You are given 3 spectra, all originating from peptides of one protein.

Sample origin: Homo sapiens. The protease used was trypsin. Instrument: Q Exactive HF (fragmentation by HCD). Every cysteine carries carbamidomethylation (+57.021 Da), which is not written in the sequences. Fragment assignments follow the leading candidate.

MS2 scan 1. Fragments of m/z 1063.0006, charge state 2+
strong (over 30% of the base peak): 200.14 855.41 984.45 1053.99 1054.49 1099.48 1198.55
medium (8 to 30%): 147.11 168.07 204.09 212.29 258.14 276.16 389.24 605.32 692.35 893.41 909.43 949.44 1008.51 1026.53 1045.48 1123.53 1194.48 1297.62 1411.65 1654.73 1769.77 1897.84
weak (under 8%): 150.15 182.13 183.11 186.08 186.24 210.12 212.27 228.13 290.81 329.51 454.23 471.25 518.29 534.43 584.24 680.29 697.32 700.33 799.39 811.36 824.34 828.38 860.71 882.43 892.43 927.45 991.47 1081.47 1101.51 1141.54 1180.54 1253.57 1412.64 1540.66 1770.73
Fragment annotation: [(147.11, "y1"), (276.16, "y2"), (389.24, "y3"), (518.29, "y4"), (605.32, "y5"), (692.35, "y6"), (855.41, "y7"), (984.45, "y8"), (1099.48, "y9"), (1198.55, "y10"), (1297.62, "y11"), (1411.65, "y12"), (1654.73, "y14"), (1769.77, "y15"), (1897.84, "y16"), (949.44, "y16^2+"), (228.13, "b2"), (471.25, "b4"), (828.38, "b7"), (927.45, "b8"), (1026.53, "b9"), (1141.54, "b10"), (258.14, "y2-18"), (1081.47, "y9-18"), (1180.54, "y10-18"), (210.12, "b2-18"), (454.23, "b4-17"), (697.32, "b6-17"), (811.36, "b7-17"), (909.43, "b8-18"), (1008.51, "b9-18"), (1123.53, "b10-18"), (1253.57, "b11-17"), (200.14, "a2"), (1053.99, "precursor-18^2+"), (1054.49, "precursor-17^2+")]
Matches:
1. QVKDNENVVN(deam)EYSSELEK | 99%

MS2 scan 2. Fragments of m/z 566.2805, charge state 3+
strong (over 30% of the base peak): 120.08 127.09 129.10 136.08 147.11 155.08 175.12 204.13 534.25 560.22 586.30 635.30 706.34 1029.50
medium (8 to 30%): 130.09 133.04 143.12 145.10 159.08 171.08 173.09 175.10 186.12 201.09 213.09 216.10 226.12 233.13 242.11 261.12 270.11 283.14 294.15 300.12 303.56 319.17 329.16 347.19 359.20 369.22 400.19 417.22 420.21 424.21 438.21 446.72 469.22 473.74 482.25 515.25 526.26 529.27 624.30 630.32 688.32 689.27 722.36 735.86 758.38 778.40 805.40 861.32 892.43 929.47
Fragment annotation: [(147.11, "y1"), (204.13, "y2"), (319.17, "y3"), (420.21, "y4"), (534.25, "y5"), (635.30, "y6"), (706.34, "y7"), (805.40, "y8"), (261.12, "b2"), (778.40, "b7"), (892.43, "b8"), (446.72, "b8^2+"), (129.10, "y1-18"), (130.09, "y1-17"), (186.12, "y2-18"), (688.32, "y7-18"), (438.21, "b8-17^2+"), (630.32, "b12-18^2+"), (233.13, "a2"), (120.08, "F immonium"), (136.08, "Y immonium")]
Matches:
1. PYKQGFGNVATNTDGK | 99%

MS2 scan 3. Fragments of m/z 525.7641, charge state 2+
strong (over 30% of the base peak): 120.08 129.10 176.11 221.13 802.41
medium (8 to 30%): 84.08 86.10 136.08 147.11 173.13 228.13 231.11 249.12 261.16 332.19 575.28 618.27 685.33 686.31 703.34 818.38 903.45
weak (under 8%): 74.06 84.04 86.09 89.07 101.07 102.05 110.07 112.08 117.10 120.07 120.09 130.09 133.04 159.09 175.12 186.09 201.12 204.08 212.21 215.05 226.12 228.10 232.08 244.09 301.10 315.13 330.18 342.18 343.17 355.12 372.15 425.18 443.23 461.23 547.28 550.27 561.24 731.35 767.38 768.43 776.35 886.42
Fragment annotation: [(147.11, "y1"), (261.16, "y2"), (332.19, "y3"), (461.23, "y4"), (575.28, "y5"), (703.34, "y6"), (802.41, "y7"), (903.45, "y8"), (249.12, "b2"), (129.10, "y1-18"), (130.09, "y1-17"), (443.23, "y4-18"), (685.33, "y6-18"), (686.31, "y6-17"), (343.17, "y6-18^2+"), (886.42, "y8-17"), (231.11, "b2-18"), (330.18, "b3-18"), (221.13, "a2"), (173.13, "internal-TV-28"), (201.12, "internal-TV"), (228.13, "internal-VQ"), (244.09, "internal-NE"), (315.13, "internal-NEA"), (342.18, "internal-VQN"), (372.15, "internal-QNE"), (74.06, "T immonium"), (84.04, "E-18 immonium"), (84.08, "K-17 immonium"), (101.07, "Q immonium"), (102.05, "E immonium"), (120.08, "F immonium")]
Matches:
1. FTVQNEANK | 99%

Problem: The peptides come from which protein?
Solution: Fibrinogen beta chain (FGB, P02675).

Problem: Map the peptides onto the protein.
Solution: QVKDNENVVNEYSSELEK (161-178), PYKQGFGNVATNTDGK (298-313), FTVQNEANK (359-367).

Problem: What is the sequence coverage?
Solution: That is 43 of 491 residues, so 9%.